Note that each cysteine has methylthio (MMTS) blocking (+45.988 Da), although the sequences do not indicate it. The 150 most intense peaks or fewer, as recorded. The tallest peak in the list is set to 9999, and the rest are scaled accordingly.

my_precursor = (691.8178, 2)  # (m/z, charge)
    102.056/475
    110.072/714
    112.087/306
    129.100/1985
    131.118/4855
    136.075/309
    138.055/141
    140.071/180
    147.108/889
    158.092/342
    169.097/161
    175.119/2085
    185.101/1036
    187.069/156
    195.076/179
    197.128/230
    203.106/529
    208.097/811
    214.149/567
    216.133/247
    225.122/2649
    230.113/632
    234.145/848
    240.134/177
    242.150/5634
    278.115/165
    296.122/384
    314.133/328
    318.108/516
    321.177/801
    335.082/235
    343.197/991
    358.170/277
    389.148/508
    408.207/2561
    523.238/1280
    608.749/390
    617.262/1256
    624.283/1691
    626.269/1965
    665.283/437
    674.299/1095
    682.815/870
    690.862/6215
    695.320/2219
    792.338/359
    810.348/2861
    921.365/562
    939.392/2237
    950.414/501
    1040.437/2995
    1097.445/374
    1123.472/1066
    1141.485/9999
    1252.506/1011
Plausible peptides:
1. IQTTEDATDSSSK | 0.99
Chemical formula: C54H91N15O27
Mass error: +0.1 ppm
Share of listed intensity explained: 60%
Backbone bonds with an ion: 10 of 12
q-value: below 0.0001
Protein: Supervillin (SVIL, A0A8V0XIG3)
Location: 1174-1186
Species: Gallus gallus
Neutral mass: 1381.621 Da
Annotated peaks:
1141.49 y11
242.15 b2
1040.44 y10
810.35 y8
225.12 b2-NH3
408.21 y4
939.39 y9
695.32 y7
626.27 y12-H2O 2+
624.28 y6
523.24 y5
1123.47 y11-H2O
1252.51 y12-NH3
343.20 b3
682.82 p-H2O 2+
234.15 y2
321.18 y3
230.11 int. QT
102.06 immonium E
792.34 y8-H2O
216.13 y2-H2O

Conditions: Sample origin: Gallus gallus. Spleen homogenized in SDS buffer, FASP digestion with trypsin/LysC after TCEP reduction and MMTS alkylation; nanoAcquity UPLC RP-18 160 min gradient, Q Exactive, data-dependent top-12 MS/MS, label-free quantification. Experimental condition: strain: specific-pathogen-free White Leghorn; material: spleen; time: 4 days post-infection. Protein cleavage by trypsin. Acquired on Q Exactive.